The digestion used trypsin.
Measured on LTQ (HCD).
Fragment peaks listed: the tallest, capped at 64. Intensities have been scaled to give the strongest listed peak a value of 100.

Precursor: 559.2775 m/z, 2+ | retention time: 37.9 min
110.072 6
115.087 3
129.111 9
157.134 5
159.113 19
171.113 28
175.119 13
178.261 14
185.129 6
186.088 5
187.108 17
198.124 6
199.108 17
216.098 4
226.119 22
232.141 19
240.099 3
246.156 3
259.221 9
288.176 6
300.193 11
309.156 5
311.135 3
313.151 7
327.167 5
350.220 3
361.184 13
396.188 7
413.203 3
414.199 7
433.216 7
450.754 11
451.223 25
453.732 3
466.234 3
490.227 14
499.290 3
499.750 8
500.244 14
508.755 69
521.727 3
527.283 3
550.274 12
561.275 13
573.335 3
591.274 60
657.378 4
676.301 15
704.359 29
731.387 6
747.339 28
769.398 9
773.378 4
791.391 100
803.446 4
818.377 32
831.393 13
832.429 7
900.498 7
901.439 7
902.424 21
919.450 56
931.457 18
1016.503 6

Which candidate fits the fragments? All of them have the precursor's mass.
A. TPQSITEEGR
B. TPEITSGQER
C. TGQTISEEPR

Answer: A, TPQSITEEGR. b and y ion matches: 14 for A, 5 for B and 3 for C.

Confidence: 99%
What each peak is: {"171.113": "a2+", "175.119": "y1+", "198.124": "int PQ-CO", "199.108": "b2+", "216.098": "int QS", "226.119": "int PQ", "232.141": "y2+", "309.156": "b3-H2O+", "313.151": "int PQS", "327.167": "b3+", "361.184": "y3+", "396.188": "b4-H2O+", "414.199": "b4+", "451.223": "y8-H2O++", "490.227": "y4+", "499.290": "a5+", "499.750": "y9-H2O++", "500.244": "y9-NH3++", "508.755": "y9++", "527.283": "b5+", "550.274": "precursor-H2O++", "591.274": "y5+", "704.359": "y6+", "773.378": "y7-H2O+", "791.391": "y7+", "901.439": "y8-H2O+", "902.424": "y8-NH3+", "919.450": "y8+", "1016.503": "y9+"}
Further peaks fit a co-eluting peptide: SVLAADQGNSR (2+), giving b2+ 187.108, b3+ 300.193, y4+ 433.216, y5+ 561.275, y6+ 676.301, y7+ 747.339, y8+ 818.377, y9+ 931.457